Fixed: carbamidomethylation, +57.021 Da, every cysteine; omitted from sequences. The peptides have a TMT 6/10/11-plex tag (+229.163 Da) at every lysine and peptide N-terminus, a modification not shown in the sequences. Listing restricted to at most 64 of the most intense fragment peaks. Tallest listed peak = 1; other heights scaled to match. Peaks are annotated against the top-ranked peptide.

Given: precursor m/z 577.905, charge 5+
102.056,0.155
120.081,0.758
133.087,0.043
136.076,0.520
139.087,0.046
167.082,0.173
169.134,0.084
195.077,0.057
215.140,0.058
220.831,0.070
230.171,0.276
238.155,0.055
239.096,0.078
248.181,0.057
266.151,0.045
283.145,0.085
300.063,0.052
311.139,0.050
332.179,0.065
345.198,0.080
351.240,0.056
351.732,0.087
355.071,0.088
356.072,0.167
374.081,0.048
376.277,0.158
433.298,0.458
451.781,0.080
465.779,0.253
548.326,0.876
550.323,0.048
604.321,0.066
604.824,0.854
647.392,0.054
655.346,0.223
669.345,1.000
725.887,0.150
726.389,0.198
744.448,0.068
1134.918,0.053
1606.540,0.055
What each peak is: 102.056 is imm E, 120.081 is imm F, 136.076 is imm Y, 215.140 is internal TL, 230.171 is whole tag, 266.151 is y(3)-NH3^2, 283.145 is internal FY-CO, 311.139 is internal FY, 345.198 is b(1), 351.732 is b(2)^2, 376.277 is y(1), 433.298 is y(2), 465.779 is b(4)^2, 548.326 is y(3), 604.824 is b(6)^2, 647.392 is y(4), 669.345 is b(7)^2, 725.887 is b(8)^2, 726.389 is b(8)^2+i, 744.448 is y(5)
Candidates:
  DKPMYDEIFYTLS(ph)PVDGK, 65%
  DKPMYDEIFY(ph)TLSPVDGK, 20%
  DKPMYDEIFYT(ph)LSPVDGK, 15%
Source protein: EH domain-containing protein 3 (Ehd3, Q9QXY6)
Protein positions: 444-461
Species: Mus musculus

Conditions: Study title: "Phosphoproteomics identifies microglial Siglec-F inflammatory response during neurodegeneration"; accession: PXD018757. This sample is of Mus musculus origin. Experimental condition: method: TMT labelled, phosphopeptide enrichment, LC-MS/MS. The protein sample was treated with trypsin for digestion. Fragmentation used: HCD.